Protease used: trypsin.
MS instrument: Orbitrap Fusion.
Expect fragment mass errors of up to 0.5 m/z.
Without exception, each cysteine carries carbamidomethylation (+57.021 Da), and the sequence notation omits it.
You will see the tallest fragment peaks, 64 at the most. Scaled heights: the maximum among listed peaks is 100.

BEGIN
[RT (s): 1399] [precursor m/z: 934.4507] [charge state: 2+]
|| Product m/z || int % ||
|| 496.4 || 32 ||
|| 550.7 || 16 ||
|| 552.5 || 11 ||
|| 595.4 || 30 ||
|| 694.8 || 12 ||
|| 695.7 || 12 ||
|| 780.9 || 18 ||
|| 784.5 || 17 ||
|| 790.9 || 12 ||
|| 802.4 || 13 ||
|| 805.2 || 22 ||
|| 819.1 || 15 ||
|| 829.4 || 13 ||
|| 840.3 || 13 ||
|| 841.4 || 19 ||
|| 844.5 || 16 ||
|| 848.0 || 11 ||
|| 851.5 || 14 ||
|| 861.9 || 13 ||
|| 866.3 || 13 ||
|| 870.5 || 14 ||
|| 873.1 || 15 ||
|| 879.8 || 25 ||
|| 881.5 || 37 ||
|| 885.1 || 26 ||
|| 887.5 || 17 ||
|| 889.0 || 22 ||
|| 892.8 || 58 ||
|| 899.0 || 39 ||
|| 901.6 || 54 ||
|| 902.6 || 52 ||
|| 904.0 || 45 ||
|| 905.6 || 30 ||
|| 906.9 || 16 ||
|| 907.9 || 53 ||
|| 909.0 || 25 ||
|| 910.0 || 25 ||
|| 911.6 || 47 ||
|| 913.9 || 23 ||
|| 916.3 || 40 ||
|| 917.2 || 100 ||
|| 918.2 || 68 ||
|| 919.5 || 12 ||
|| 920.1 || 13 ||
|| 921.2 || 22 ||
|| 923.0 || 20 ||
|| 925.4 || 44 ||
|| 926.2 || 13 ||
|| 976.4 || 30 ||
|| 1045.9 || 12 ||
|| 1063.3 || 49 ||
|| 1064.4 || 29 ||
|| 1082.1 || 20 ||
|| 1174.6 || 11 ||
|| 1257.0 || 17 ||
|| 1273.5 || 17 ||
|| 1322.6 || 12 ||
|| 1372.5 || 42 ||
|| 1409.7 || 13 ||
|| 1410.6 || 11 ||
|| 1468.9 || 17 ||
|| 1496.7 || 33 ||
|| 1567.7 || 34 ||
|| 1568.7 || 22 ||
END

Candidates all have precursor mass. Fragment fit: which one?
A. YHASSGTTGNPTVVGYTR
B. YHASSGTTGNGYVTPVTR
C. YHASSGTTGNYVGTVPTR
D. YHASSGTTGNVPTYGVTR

Candidate A, YHASSGTTGNPTVVGYTR.

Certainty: secure, 99%
Fragment ions: {"892.8": "y8", "1063.3": "y10", "925.4": "precursor-H2O++", "1372.5": "b14", "1567.7": "y16", "1496.7": "y15", "496.4": "y4", "595.4": "y5", "976.4": "b10", "1064.4": "y10 isotope", "805.2": "b8", "1568.7": "y16 isotope", "1273.5": "b13", "784.5": "y16++", "1409.7": "y14", "1322.6": "y13", "1174.6": "b12", "1410.6": "y14 isotope"}